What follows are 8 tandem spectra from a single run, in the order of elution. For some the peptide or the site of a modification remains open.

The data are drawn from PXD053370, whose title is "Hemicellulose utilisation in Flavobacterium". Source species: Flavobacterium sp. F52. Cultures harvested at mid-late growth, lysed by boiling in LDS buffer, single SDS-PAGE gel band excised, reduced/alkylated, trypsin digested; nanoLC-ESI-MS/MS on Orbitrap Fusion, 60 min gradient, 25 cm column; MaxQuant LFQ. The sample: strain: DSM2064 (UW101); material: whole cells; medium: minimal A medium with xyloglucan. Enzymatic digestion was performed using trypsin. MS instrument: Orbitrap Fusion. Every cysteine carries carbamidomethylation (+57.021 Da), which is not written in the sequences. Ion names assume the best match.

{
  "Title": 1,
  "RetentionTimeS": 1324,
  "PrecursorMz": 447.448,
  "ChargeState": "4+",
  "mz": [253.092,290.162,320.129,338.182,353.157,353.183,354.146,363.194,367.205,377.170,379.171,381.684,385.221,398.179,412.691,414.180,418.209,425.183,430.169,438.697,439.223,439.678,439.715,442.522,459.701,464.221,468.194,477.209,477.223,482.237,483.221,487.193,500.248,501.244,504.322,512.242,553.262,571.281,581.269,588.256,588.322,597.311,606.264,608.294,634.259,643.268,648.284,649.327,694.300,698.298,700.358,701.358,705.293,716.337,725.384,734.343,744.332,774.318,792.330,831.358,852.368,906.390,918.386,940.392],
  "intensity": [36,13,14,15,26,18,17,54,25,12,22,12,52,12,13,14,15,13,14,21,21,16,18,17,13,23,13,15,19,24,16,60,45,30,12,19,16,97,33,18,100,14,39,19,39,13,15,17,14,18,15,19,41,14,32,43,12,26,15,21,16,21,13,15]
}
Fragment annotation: 571.281 = y5 | 487.193 = int(GYHE) | 385.221 = y3 | 500.248 = y4 | 734.343 = y6 | 634.259 = b5 | 606.264 = a5 | 367.205 = y3-18 | 482.237 = y4-18 | 831.358 = y7-17 | 483.221 = y4-17 | 553.262 = y5-18 | 852.368 = b7 | 716.337 = y6-18 | 414.180 = int(HEF) | 430.169 = int(YHE) | 459.701 = y8-17^2+ | 918.386 = y8-17
Plausible peptides:
#1 FGYHEFASNYADHTK [90%]
Backbone bonds with an ion: 6 of 14
Observed mass: 1785.763 Da

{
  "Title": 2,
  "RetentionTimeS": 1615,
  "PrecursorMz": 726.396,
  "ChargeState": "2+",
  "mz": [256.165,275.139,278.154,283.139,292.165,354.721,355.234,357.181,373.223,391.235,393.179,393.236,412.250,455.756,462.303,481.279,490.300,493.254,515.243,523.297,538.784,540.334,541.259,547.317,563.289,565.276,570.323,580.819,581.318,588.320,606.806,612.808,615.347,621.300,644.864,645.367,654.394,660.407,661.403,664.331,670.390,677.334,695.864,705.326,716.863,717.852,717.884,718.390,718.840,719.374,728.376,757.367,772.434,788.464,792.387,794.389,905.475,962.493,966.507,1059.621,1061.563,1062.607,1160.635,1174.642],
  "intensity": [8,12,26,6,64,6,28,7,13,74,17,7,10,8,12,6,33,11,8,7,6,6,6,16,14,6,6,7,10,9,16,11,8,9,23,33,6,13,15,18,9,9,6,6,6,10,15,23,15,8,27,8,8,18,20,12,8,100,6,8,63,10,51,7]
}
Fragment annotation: 962.493 = y9 | 391.235 = b3 | 292.165 = b2 | 1061.563 = y10 | 1160.635 = y11 | 490.300 = b4 | 645.367 = y12^2+ iso1 | 278.154 = y2 | 718.390 = precursor-17^2+ iso1 | 644.864 = y12^2+ | 792.387 = y7 | 664.331 = y6 | 788.464 = b7 | 393.179 = y3 | 547.317 = b5 | 717.884 = precursor-17^2+ | 563.289 = y5 | 373.223 = b3-18 | 660.407 = b6 | 462.303 = a4 | 275.139 = b2-17 | 256.165 = int(VVG) | 1059.621 = b10 | 905.475 = y8 | 1174.642 = b11 | 580.819 = y11^2+
Plausible peptides:
#1 YKVVGLQTAVDMK [99%]
Backbone bonds with an ion: 10 of 12
Observed mass: 1450.777 Da

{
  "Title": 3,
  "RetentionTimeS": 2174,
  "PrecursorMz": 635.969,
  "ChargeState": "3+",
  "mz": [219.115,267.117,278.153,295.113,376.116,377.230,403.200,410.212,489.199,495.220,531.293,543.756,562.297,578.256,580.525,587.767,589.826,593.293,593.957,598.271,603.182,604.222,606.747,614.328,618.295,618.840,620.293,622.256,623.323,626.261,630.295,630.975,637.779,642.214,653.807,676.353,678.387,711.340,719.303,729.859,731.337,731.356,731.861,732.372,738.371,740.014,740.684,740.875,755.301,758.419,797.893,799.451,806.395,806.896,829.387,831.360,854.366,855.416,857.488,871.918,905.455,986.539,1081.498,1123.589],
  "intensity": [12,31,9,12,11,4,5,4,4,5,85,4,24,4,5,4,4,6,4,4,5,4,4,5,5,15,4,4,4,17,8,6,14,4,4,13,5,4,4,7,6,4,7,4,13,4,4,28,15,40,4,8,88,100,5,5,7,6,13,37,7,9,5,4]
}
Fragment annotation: 806.896 = y15^2+ iso1 | 806.395 = y15^2+ | 531.293 = y5 | 758.419 = y8 | 871.918 = y16^2+ | 267.117 = a2 | 740.875 = y14^2+ | 562.297 = y11^2+ | 618.840 = y12^2+ | 857.488 = y9 | 676.353 = y13^2+ | 295.113 = b2 | 376.116 = int(MED) | 278.153 = y2 | 986.539 = y10 | 630.295 = precursor-17^3+ | 495.220 = int(EDIH) | 1123.589 = y11 | 489.199 = int(MEDI)
Plausible peptides:
#1 YMMEDIHEVGGIPGVMK [99%]
Backbone bonds with an ion: 11 of 16
Observed mass: 1904.885 Da

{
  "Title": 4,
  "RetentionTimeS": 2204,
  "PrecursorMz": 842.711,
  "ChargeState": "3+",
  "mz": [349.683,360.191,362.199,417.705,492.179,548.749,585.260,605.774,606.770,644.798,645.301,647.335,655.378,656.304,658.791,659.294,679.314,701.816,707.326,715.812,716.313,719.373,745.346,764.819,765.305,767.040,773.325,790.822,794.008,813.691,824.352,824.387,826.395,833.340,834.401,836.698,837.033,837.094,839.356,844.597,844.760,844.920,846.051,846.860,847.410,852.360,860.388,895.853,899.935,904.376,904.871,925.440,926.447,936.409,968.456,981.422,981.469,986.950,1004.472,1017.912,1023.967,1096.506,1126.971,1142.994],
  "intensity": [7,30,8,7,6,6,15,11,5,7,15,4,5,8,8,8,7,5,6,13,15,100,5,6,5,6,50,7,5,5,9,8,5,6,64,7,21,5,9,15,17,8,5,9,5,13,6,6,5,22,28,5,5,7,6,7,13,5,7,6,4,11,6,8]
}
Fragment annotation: 719.373 = y6 | 834.401 = y7 | 773.325 = b13^2+ | 360.191 = y6^2+ | 904.871 = b15^2+ iso1 | 904.376 = b15^2+ | 837.033 = precursor-17^3+ | 716.313 = b12^2+ iso1 | 585.260 = b10^2+ | 981.469 = y8 | 715.812 = b12^2+ | 605.774 = y10^2+ | 1096.506 = y9 | 846.860 = b14^2+ | 362.199 = y3 | 659.294 = b11^2+ iso1 | 658.791 = b11^2+ | 824.387 = b7 | 656.304 = b5 | 417.705 = y7^2+ | 836.698 = precursor-18^3+ | 679.314 = y11^2+ | 764.819 = b13-17^2+ | 1017.912 = b17-17^2+ | 895.853 = b15-17^2+ | 548.749 = y9^2+ | 926.447 = b8 iso1 | 655.378 = y6-64 | 925.440 = b8
Plausible peptides:
#1 IEEFHPATEDFNDFDPM(ox)LSQK [99%]
Backbone bonds with an ion: 10 of 20
Observed mass: 2525.111 Da

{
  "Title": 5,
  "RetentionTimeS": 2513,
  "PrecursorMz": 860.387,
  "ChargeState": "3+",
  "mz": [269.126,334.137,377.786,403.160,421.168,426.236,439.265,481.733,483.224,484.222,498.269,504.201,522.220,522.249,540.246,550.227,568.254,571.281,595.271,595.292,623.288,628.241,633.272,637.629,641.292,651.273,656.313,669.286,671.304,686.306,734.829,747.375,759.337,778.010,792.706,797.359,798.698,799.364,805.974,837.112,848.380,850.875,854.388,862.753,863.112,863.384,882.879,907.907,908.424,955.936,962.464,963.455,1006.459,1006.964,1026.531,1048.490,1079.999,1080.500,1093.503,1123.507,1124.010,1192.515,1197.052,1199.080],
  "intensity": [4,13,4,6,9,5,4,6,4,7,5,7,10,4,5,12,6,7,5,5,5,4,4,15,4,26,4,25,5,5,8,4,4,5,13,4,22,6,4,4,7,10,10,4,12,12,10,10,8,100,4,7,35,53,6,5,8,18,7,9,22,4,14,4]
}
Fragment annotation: 955.936 = y16^2+ | 1006.964 = y17^2+ iso1 | 1006.459 = y17^2+ | 651.273 = b6-18 | 669.286 = b6 | 1124.010 = y19^2+ iso1 | 1080.500 = y18^2+ iso1 | 1197.052 = y20^2+ | 334.137 = b3 | 550.227 = b5-18 | 863.384 = y7 | 854.388 = precursor-18^3+ | 850.875 = y14^2+ | 1123.507 = y19^2+ | 421.168 = b4 | 1079.999 = y18^2+ | 1093.503 = y9 | 571.281 = y5 | 403.160 = b4-18 | 481.733 = y8^2+ | 498.269 = int(TPIW) | 962.464 = y8 | 483.224 = y4-17 | 641.292 = a6
Plausible peptides:
#1 GEFSFTPIWSGNYMVEYAHTDK [90%]
Backbone bonds with an ion: 10 of 21
Observed mass: 2578.139 Da

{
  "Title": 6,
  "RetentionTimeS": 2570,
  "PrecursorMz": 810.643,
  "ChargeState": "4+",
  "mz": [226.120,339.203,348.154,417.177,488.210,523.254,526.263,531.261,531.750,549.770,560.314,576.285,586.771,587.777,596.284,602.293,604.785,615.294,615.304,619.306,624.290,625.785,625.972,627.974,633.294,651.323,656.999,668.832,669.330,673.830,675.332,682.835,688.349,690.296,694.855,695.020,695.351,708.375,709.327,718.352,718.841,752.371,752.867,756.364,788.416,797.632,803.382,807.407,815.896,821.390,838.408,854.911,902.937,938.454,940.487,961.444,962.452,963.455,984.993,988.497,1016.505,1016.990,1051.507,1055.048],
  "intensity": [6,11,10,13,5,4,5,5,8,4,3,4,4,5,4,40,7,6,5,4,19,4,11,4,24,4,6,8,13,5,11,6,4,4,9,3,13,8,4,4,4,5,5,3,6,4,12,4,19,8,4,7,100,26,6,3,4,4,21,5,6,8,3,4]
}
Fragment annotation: 902.937 = y16^2+ | 602.293 = y16^3+ | 938.454 = y17^2+ | 633.294 = b12^2+ | 624.290 = b12-18^2+ | 417.177 = int(PGFD) | 695.351 = y12^2+ iso1 | 803.382 = b7-18 | 625.972 = y17^3+ | 339.203 = int(PLQ) | 675.332 = y6 | 694.855 = y12^2+ | 821.390 = b7 | 531.750 = b10-18^2+ | 604.785 = b11^2+ | 682.835 = b13^2+ | 1016.505 = y19^2+ | 788.416 = y7 | 752.867 = y13^2+ iso1 | 673.830 = b13-18^2+ | 752.371 = y13^2+ | 718.352 = b14^2+ | 596.284 = b11-17^2+ | 963.455 = b9-18 iso2 | 962.452 = b9-18 iso1 | 690.296 = b6-18 | 961.444 = b9-18 | 560.314 = y5
Plausible peptides:
#1 EPASHWITGTQGVAPGFDPLQMMIDEAGKR [90%]
Backbone bonds with an ion: 10 of 29
Observed mass: 3238.543 Da

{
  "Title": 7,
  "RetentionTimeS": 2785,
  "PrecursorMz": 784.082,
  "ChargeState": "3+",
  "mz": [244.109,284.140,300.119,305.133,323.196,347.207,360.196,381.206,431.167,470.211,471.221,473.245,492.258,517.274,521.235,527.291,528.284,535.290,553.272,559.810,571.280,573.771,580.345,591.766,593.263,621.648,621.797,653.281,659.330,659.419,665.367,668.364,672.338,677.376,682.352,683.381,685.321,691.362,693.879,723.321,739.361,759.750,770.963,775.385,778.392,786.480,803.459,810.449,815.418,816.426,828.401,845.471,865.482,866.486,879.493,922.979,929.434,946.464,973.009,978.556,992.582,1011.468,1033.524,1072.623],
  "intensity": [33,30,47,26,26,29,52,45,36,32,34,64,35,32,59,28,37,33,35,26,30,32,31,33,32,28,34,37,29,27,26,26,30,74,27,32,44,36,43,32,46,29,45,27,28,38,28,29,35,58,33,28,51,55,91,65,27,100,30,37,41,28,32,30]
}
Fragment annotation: 946.464 = b8 | 879.493 = y8 | 473.245 = b4-17 | 816.426 = y15-17^2+ | 300.119 = int(PSD) | 685.321 = b6-17 | 693.879 = y13-18^2+ | 992.582 = y9 | 815.418 = b7 | 973.009 = y18-17^2+ | 929.434 = b8-17
Plausible peptides:
#1 IQFTPDLMPSDILGTSIFNLK [60%]
#2 another sequence or form [40%]
Observed mass: 2349.224 Da

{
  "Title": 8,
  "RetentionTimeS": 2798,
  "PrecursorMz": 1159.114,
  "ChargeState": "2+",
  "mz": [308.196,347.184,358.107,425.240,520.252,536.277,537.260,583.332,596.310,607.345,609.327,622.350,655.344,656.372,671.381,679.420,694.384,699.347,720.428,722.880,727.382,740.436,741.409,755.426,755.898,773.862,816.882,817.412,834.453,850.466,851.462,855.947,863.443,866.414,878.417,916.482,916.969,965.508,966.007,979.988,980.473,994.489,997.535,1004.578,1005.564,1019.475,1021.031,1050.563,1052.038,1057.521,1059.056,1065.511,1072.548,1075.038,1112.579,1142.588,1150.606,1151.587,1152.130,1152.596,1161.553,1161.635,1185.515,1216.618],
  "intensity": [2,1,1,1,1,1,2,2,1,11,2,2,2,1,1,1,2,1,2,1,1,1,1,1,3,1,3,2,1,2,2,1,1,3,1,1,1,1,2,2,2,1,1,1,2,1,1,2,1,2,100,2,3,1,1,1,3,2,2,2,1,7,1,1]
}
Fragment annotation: 1059.056 = y19^2+ | 607.345 = y5 | 1150.606 = precursor-17^2+ | 720.428 = y6 | 850.466 = b8 | 308.196 = int(PPL) | 622.350 = b6 | 1004.578 = y9 | 997.535 = b9
Plausible peptides:
#1 TVPPLNDLFNMAGLNLPSYLK [90%]
Backbone bonds with an ion: 7 of 20
Observed mass: 2316.213 Da